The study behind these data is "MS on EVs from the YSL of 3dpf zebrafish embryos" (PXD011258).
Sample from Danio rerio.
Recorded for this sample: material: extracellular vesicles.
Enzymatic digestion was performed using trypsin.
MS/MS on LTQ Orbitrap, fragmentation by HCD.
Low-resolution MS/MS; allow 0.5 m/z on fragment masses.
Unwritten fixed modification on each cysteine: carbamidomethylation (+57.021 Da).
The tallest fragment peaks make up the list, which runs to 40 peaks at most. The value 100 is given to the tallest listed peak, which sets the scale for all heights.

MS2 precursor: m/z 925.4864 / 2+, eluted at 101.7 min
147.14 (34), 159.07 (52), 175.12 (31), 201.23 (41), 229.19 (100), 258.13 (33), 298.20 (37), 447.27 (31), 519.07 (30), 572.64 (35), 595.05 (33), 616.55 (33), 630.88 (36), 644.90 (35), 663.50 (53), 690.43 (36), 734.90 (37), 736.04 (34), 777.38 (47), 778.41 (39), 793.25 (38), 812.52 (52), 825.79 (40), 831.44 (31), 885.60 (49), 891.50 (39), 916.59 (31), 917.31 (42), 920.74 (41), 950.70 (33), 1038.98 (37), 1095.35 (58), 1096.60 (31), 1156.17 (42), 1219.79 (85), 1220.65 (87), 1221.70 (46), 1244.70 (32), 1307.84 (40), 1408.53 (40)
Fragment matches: 147.14 (y1) | 201.23 (a2) | 229.19 (b2) | 916.59 (precursor-18(2+)) | 950.70 (y8) | 1219.79 (y11)
Possible identities:
- DILTTSPTAM[Oxidation]TITIMPK (low, 45%)
- DILTTSPTAMTITIM[Oxidation]PK (low, 45%)
Too few site-determining ions to place the modification firmly.
Organism: Danio rerio | Neutral mass: 1848.958 Da